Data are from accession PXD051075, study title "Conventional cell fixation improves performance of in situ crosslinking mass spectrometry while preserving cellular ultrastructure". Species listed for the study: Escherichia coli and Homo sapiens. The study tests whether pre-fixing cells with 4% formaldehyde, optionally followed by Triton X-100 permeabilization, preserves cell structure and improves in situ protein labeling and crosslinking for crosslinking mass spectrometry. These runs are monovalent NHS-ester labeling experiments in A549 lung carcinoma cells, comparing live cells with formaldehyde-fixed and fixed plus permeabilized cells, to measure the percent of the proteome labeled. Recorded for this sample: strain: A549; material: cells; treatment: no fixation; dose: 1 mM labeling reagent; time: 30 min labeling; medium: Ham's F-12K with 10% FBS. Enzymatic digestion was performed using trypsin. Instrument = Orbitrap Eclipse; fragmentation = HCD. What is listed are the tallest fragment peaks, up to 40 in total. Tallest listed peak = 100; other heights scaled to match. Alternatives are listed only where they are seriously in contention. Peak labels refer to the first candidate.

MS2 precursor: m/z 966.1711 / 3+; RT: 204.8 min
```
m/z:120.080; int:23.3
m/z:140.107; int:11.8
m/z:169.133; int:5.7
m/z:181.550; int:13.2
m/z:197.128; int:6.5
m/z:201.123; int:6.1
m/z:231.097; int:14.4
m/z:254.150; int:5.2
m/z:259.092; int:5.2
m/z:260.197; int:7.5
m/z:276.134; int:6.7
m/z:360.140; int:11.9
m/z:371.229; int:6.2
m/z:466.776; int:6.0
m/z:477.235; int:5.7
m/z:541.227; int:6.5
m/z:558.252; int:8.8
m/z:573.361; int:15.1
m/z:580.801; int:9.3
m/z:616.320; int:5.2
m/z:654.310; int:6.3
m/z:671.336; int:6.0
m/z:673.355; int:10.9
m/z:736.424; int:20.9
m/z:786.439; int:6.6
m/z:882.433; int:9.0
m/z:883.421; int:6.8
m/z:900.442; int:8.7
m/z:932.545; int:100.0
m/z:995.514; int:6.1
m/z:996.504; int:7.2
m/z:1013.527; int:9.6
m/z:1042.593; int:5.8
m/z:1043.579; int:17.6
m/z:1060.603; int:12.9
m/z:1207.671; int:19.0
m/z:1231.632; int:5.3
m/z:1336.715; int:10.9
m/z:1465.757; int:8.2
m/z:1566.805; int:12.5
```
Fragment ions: 260.197 [y2] | 573.361 [y4] | 736.424 [y5] | 932.545 [y7] | 466.776 [y7 2+] | 1060.603 [y8] | 1207.671 [y9] | 1336.715 [y10] | 1465.757 [y11] | 1566.805 [y12] | 201.123 [b2] | 558.252 [b5] | 671.336 [b6] | 900.442 [b8] | 1013.527 [b9] | 1231.632 [b11] | 371.229 [y3-H2O] | 1042.593 [y8-H2O] | 1043.579 [y8-NH3] | 541.227 [b5-NH3] | 654.310 [b6-NH3] | 882.433 [b8-H2O] | 883.421 [b8-NH3] | 995.514 [b9-H2O] | 996.504 [b9-NH3] | 169.133 [PV-CO internal] | 197.128 [PV internal] | 231.097 [TE internal] | 259.092 [EE internal] | 276.134 [FQ internal] | 360.140 [TEE internal] | 477.235 [YK(prop)E internal] | 673.355 [PVYK(prop)E internal] | 786.439 [PVYK(prop)EL internal] | 120.080 [F immonium]
Sequence: LSENNIQTIFAVTEEFQPVYK(prop)ELK
P(correct): 0.90
Modifications: propionylation on K21
Precursor mass error: +0.3 ppm
Intensity explained: 90%
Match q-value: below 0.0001
Source protein: Integrin beta-1 (ITGB1, P05556)
Protein positions: 326-349
Species: Homo sapiens
Precursor neutral mass: 2895.491 Da
Residues the ladder does not order: L1-S2, E3-N5, Q7-T8, F10-A11, P18-V19, K21-E22, L23-K24